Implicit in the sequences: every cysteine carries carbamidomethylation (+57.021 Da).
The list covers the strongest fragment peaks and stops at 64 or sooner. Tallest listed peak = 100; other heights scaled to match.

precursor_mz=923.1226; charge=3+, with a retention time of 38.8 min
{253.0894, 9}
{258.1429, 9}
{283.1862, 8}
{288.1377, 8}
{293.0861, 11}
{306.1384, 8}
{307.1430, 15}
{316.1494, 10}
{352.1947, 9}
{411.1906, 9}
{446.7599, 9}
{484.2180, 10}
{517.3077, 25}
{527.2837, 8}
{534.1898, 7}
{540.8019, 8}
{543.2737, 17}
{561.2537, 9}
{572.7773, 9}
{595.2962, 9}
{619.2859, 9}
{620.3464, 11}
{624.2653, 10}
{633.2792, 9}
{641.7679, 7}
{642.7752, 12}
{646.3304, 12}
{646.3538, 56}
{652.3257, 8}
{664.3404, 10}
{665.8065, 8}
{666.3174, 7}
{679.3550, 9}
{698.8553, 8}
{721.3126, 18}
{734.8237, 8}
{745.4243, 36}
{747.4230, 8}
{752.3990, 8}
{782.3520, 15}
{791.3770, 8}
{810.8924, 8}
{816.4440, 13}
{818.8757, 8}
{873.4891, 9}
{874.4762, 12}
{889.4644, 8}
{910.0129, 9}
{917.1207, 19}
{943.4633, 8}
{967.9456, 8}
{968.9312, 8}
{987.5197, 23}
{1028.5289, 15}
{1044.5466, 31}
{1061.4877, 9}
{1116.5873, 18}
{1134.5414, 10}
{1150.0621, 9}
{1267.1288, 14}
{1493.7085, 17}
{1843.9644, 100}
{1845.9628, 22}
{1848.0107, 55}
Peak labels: 517.3077 y5, 646.3538 y6, 745.4243 y7, 816.4440 y8, 873.4891 y9, 987.5197 y10, 1044.5466 y11, 1150.0621 y23 2+, 1267.1288 y25 2+, 782.3520 b7, 641.7679 b11 2+, 791.3770 b14 2+, 1061.4877 b21 2+, 288.1377 b3-H2O, 967.9456 b19-NH3 2+, 917.1207 p-H2O 3+, 316.1494 VES internal
What it could be:
1. YAAYNQAFHDTLVSAAGNGAVESALAR	0.90
Modified residues: none | Elemental formula: C121H183N35O40 | Theoretical neutral mass: 2766.3362 Da | Intensity explained: 33% | Backbone bonds with an ion: 12 of 26 | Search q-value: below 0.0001 | From protein: Transcriptional regulator vanR (vanR, A0A0H3C9V9) | Position in protein: 133-159 | Organism: Caulobacter vibrioides | Precursor neutral mass: 2766.346 Da

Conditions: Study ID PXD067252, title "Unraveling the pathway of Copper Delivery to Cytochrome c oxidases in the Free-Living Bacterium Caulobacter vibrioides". Sample from Caulobacter vibrioides NA1000. Sample conditions: strain: NA1000; material: whole cells. The proteins had been digested by trypsin. Which instrument? timsTOF Pro.